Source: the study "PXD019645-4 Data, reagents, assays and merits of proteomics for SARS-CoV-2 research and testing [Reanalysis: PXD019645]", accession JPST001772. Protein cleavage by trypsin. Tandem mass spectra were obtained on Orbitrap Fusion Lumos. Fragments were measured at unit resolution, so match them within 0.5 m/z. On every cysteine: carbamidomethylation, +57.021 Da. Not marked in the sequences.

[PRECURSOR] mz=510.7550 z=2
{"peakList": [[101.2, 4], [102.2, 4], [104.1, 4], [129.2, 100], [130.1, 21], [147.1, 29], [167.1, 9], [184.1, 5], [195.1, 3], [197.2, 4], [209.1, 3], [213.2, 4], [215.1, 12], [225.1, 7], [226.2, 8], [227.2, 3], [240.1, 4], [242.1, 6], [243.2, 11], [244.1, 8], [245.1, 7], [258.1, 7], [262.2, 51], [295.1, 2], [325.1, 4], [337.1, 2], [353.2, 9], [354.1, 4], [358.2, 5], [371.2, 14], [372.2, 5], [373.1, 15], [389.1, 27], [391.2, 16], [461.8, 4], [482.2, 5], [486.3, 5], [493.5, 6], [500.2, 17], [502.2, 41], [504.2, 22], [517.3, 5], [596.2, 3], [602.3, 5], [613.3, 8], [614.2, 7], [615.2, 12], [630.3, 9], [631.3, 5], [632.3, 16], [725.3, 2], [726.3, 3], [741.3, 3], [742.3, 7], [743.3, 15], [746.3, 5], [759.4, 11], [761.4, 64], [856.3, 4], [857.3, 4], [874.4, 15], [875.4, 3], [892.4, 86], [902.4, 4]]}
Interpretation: KMEQLEDK
Match confidence: 0.99
Modifications: none | Theoretical neutral mass: 1019.4957 Da | Explained intensity: 77% | Backbone bonds with an ion: 7 of 7 | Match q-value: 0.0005 | Residues whose order the peaks leave open: none
Peak labels: {"a1": 101.2, "imm. M": 104.1, "y1-H2O": 129.2, "y1": 147.1, "b2-H2O": 242.1, "b2-NH3": 243.2, "y2": 262.2, "b3-H2O": 371.2, "y3-H2O": 373.1, "b3": 389.1, "y3": 391.2, "y4-H2O": 486.3, "b4-NH3": 500.2, "prec-H2O++": 502.2, "y4": 504.2, "b4": 517.3, "a5": 602.3, "b5-NH3": 613.3, "y5-NH3": 615.2, "b5": 630.3, "y5": 632.3, "b6-H2O": 741.3, "b6-NH3": 742.3, "y6-H2O": 743.3, "b6": 759.4, "y6": 761.4, "b7-H2O": 856.3, "b7-NH3": 857.3, "b7": 874.4, "y7": 892.4}